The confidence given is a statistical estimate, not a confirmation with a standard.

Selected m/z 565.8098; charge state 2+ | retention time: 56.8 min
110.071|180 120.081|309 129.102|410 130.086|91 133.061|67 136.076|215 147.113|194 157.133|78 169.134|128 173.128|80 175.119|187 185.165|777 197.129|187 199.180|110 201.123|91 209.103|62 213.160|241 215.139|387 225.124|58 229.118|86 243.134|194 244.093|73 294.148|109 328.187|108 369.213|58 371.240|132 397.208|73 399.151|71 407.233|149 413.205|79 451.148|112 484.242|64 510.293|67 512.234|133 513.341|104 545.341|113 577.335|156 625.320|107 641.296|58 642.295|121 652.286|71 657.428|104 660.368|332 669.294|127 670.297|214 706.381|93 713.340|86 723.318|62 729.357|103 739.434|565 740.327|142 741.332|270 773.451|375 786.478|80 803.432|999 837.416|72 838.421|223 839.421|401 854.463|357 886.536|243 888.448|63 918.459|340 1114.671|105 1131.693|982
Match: VIDPEGIIM(+15.99)K
Confidence: secure
Chemical formula: C50H87N11O16S
Bonds covered: 7 of 9
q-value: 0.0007
Measured neutral mass: 1129.605 Da
Peak annotations:
110.071|180[n/a] 120.081|309[n/a] 129.102|410[y1-H2O] 130.086|91[y1-NH3] 133.061|67[n/a] 136.076|215[n/a] 147.113|194[y1] 157.133|78[n/a] 169.134|128[n/a] 173.128|80[n/a] 175.119|187[n/a] 185.165|777[a2] 197.129|187[n/a] 199.180|110[n/a] 201.123|91[n/a] 209.103|62[n/a] 213.160|241[b2] 215.139|387[n/a] 225.124|58[n/a] 229.118|86[n/a] 243.134|194[n/a] 244.093|73[n/a] 294.148|109[y2] 328.187|108[b3] 369.213|58[n/a] 371.240|132[n/a] 397.208|73[int PEGI] 399.151|71[int DPEG] 407.233|149[y3] 413.205|79[n/a] 451.148|112[n/a] 484.242|64[n/a] 510.293|67[int PEGII] 512.234|133[n/a] 513.341|104[y5-CH4SO] 545.341|113[n/a] 577.335|156[y5] 625.320|107[n/a] 641.296|58[n/a] 642.295|121[n/a] 652.286|71[n/a] 657.428|104[n/a] 660.368|332[n/a] 669.294|127[n/a] 670.297|214[n/a] 706.381|93[y6] 713.340|86[n/a] 723.318|62[n/a] 729.357|103[n/a] 739.434|565[y7-CH4SO] 740.327|142[n/a] 741.332|270[n/a] 773.451|375[n/a] 786.478|80[n/a] 803.432|999[y7] 837.416|72[n/a] 838.421|223[n/a] 839.421|401[n/a] 854.463|357[y8-CH4SO] 886.536|243[n/a] 888.448|63[n/a] 918.459|340[y8] 1114.671|105[n/a] 1131.693|982[n/a]

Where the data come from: Proteolysis was carried out with trypsin. The instrument used was Orbitrap Exploris 480.